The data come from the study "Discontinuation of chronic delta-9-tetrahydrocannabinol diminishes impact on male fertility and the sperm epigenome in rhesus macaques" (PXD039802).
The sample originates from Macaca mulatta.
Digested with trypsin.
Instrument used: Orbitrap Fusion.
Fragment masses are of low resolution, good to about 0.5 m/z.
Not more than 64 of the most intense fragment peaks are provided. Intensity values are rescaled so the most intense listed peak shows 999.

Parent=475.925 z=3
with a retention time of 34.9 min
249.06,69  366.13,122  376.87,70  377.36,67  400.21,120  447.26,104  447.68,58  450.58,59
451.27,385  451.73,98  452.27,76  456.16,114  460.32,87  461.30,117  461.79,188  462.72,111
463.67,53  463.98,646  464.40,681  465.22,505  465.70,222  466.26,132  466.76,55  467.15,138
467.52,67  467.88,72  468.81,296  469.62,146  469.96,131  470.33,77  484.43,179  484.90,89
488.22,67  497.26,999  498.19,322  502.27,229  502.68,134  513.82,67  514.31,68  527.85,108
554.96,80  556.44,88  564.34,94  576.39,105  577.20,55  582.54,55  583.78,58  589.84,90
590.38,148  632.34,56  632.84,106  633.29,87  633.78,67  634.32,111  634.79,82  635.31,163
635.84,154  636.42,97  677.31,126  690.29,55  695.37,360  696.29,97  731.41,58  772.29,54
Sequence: [TMTpro]-MASTPHPPGAR
ID confidence: confident, 98%
Next best: none
Modifications: a TMTpro tag on the N-terminus
Elemental formula: C55[13C]7H101N17[15N]2O17S
Protein: Glutaminyl-peptide cyclotransferase (QPCT, G7N9U7)
Position in protein: 223-233
Taxon: Macaca mulatta
Residues whose order the peaks leave open: M1-A2, S3-T4, P8-R11
Labelled peaks:
y4: 400.21
y5: 497.26
y5++: 249.06
y6: 634.32
y7: 731.41
y7++: 366.13
y9++: 460.32
b4: 695.37
b7++: 513.82
b3-H2O: 576.39
b4-H2O: 677.31
y5 isotope: 498.19
b4 isotope: 696.29